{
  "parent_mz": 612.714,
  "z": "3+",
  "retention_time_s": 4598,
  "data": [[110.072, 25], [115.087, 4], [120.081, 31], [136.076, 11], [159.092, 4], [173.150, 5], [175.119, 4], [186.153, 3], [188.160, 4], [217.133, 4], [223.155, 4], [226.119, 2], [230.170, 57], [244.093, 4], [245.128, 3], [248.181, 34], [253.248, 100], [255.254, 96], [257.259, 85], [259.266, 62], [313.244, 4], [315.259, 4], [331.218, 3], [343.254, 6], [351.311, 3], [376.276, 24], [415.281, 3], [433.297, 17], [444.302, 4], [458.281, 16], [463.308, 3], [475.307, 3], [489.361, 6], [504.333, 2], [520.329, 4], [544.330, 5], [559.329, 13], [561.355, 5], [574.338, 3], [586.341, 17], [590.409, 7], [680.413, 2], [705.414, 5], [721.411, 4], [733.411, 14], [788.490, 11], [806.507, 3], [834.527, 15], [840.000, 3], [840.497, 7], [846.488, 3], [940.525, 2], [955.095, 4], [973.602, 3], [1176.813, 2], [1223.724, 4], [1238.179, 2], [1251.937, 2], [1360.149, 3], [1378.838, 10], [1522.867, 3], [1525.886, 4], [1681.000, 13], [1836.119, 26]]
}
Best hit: (+229.16)-IDQFLRPFTLK(+229.16), 99%
Modifications: a TMT 6/10/11-plex tag on the N-terminus and a TMT 6/10/11-plex tag on K11 | Formula: C82[13C]8H144N18[15N]2O20 | Explained intensity: 29% | Backbone bonds with an ion: 9 of 10 | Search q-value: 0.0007 | Residues whose order the peaks leave open: P7-F8
Peak identities:
y1: 376.276
y2: 489.361
y3: 590.409
y5: 834.527
y9: 1378.838
b1: 343.254
b2: 458.281
b3: 586.341
b4: 733.411
b5: 846.488
y6-NH3: 973.602
a1: 315.259
a4: 705.414
prec: 1836.119
Imm-F: 120.081
intact tag: 230.170

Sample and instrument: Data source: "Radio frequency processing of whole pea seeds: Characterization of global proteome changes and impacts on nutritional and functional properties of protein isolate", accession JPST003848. organism=Lathyrus oleraceus subsp. oleraceus. Sample details: material: seed protein isolate. Enzyme: trypsin. The mass spectrometer was Q Exactive.